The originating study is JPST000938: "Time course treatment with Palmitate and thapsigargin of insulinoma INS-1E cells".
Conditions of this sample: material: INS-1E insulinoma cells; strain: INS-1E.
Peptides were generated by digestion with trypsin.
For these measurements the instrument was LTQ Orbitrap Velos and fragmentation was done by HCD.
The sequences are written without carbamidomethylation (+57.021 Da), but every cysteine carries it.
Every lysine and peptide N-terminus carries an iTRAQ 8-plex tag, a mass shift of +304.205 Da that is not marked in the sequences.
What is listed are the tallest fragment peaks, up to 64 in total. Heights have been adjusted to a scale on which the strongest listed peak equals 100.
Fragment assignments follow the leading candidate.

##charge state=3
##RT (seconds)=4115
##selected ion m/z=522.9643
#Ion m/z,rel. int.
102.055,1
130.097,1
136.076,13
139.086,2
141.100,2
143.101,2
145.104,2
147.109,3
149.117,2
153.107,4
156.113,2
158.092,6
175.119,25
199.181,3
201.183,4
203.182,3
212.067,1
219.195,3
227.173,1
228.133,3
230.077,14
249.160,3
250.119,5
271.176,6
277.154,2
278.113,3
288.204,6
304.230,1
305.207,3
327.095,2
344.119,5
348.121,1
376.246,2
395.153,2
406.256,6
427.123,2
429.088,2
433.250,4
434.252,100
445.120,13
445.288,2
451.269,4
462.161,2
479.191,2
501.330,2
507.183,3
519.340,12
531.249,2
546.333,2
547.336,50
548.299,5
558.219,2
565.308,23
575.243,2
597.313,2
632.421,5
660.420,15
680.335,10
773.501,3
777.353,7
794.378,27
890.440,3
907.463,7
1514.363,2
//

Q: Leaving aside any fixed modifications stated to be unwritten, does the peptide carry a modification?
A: No, nothing to report.

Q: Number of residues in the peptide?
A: 10 amino acid residues.

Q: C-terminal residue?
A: Arginine, symbol R.

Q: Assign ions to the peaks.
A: {"y1 +R": 175.119, "y2 +L": 288.204, "y3 +Y": 451.269, "y4 +N": 565.308, "y5 +D": 680.335, "y6 +N": 794.378, "y7 +L": 907.463, "b1 +E": 434.252, "b2 +L": 547.336, "b3 +L": 660.420, "b4 +L": 773.501, "y1-NH3": 158.092, "y2-NH3": 271.176, "y3-H2O": 433.250, "y6-NH3": 777.353, "y7-NH3": 890.440, "a1": 406.256, "a2": 519.340, "a3": 632.421, "internal-LL-CO": 199.181, "internal-LL": 227.173, "internal-LN": 228.133, "internal-ND": 230.077, "internal-YL-CO": 249.160, "internal-NY-CO": 250.119, "internal-YL": 277.154, "internal-NY": 278.113, "internal-NDN": 344.119, "internal-NDNY": 507.183, "immonium E": 102.055, "immonium Y": 136.076, "whole tag": 305.207}

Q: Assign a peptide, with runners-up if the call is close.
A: {"ELLLNDNYLR": 0.99}

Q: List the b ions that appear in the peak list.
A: b1, b2, b3 and b4.

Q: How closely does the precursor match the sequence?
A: Since the calculated m/z is 522.9646, the error works out to -0.6 ppm.